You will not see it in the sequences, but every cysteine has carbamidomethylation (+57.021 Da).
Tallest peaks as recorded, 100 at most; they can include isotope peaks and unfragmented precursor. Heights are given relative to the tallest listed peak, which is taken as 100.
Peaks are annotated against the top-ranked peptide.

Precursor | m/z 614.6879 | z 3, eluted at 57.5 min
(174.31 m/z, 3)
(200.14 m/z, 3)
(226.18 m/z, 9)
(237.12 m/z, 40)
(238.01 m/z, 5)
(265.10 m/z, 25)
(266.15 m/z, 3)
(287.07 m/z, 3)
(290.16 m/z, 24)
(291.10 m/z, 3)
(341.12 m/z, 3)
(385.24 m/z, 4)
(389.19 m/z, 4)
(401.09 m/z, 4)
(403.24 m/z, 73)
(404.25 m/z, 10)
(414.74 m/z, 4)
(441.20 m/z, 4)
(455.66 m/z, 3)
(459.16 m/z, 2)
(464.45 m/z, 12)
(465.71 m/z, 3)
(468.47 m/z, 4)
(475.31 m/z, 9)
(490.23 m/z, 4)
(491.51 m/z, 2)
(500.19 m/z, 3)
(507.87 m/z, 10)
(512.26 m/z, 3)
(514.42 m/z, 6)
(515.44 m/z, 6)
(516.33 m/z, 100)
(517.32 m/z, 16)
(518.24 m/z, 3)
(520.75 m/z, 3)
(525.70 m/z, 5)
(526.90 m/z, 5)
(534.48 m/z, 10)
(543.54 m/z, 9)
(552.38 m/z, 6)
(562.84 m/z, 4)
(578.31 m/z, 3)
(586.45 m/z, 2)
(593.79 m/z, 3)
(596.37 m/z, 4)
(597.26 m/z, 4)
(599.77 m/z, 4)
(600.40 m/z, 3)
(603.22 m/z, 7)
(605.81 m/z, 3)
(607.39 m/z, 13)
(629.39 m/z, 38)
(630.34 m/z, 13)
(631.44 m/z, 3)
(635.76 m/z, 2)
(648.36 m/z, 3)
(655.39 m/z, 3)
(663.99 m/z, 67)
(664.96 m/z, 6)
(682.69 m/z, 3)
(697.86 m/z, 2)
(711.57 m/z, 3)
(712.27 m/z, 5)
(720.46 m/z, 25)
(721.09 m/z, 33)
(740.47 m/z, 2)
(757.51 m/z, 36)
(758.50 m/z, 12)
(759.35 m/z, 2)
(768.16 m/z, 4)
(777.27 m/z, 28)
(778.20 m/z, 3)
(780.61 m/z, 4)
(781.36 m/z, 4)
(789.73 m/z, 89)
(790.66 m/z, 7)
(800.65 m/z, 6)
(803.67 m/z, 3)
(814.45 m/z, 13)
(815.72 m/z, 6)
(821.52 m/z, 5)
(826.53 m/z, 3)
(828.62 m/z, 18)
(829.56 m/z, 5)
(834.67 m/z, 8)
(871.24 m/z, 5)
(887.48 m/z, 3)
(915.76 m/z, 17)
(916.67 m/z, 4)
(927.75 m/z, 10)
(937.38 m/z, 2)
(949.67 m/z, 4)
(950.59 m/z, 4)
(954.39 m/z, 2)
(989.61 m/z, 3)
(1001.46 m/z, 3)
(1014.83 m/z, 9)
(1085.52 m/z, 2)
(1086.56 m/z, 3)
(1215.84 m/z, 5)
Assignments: y(2) 290.16; y(3) 403.24; y(4) 516.33; y(5) 629.39; y(6) 757.51; y(7) 828.62; y(14)^2+ 789.73; b(2) 265.10; b(4) 490.23; b(7) 814.45; b(8)^2+ 464.45; b(9)^2+ 507.87; b(10) 1085.52; b(10)^2+ 543.54; b(11)^2+ 607.39; b(12)^2+ 663.99; b(13)^2+ 720.46; b(14)^2+ 777.27; y(3)-H2O 385.24; y(6)-NH3 740.47; b(10)-H2O^2+ 534.48; a(2) 237.12; y(3) isotope 404.25; y(4) isotope 517.32; y(5) isotope 630.34; y(6) isotope 758.50; y(7) isotope 829.56
Call: TYPKPINISAQILLDR - confident
Mods: none
Molecular formula: C84H140N22O24
Bonds covered: 10 of 15
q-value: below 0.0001
From protein: NADH-quinone oxidoreductase subunit G (H641_05908, U1GHT9)
Protein positions: 150-165
Order taken from the database: T1-Y2, P3-K4, P5-N7, D15-R16

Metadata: The sample material stems from Cutibacterium granulosum DSM 20700. Digestion was done with trypsin. Acquisition: CID on Orbitrap Fusion Lumos. Low-resolution MS/MS; allow 0.5 m/z on fragment masses.